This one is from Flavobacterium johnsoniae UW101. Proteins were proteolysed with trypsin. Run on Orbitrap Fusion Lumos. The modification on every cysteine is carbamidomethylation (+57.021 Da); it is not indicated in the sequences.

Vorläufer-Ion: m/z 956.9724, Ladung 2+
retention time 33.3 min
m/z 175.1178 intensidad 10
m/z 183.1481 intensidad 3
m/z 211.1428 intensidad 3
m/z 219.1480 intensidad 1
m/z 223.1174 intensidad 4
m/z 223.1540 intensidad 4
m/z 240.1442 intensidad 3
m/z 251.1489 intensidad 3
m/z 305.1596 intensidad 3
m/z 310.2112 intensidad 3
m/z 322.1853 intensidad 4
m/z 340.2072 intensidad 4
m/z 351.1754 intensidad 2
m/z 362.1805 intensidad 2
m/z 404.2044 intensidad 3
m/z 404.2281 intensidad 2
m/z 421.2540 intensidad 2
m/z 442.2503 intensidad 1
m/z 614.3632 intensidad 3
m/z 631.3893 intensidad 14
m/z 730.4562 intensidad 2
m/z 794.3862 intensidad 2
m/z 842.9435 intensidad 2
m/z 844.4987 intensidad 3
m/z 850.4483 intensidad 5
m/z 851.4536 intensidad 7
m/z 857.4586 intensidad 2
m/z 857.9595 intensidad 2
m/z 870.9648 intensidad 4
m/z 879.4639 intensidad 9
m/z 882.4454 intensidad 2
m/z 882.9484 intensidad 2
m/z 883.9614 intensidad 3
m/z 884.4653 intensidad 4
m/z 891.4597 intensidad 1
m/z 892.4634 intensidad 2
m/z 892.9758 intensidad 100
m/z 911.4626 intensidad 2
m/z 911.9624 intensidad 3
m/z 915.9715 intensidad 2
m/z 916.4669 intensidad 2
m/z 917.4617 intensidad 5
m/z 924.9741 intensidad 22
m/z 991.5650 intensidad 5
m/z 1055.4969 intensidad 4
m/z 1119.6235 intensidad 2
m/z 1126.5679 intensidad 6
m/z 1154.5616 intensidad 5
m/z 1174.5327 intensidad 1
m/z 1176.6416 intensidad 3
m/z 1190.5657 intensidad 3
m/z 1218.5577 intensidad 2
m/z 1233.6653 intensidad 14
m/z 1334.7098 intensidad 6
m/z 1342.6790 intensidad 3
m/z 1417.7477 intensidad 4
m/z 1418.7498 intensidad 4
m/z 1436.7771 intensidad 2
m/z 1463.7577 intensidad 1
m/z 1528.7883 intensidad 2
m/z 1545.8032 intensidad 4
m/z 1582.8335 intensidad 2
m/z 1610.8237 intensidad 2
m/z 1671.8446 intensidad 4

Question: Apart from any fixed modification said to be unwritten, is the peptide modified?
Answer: Yes. Modification entry: oxidation on M1 and oxidation on M4.

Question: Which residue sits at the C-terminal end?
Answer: Arginine, symbol R.

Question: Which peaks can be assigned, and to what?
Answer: 175.1178 y1 +R, 322.1853 y2 +F, 421.2540 y3 +V, 631.3893 y5 +PI, 730.4562 y6 +V, 844.4987 y7 +N, 991.5650 y8 +F, 1119.6235 y9 +Q, 1176.6416 y10 +G, 1233.6653 y11 +G, 1334.7098 y12 +T, 305.1596 y2-NH3, 404.2281 y3-NH3, 614.3632 y5-NH3, 1417.7477 y13-CH4SO, 1545.8032 y14-CH4SO, 240.1442 b2-CH4SO, 1218.5577 b11-CH4SO, 404.2044 a3, 924.9741 prec-CH4SO²⁺, 310.2112 int. VPI, 1418.7498 y13-CH4SO M+1

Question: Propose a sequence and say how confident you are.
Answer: M(+15.99)RQM(+15.99)TGGQFNVPIVFR
Posterior probability: 0.99
Other possibilities: none

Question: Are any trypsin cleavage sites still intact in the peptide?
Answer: 1, located after R2.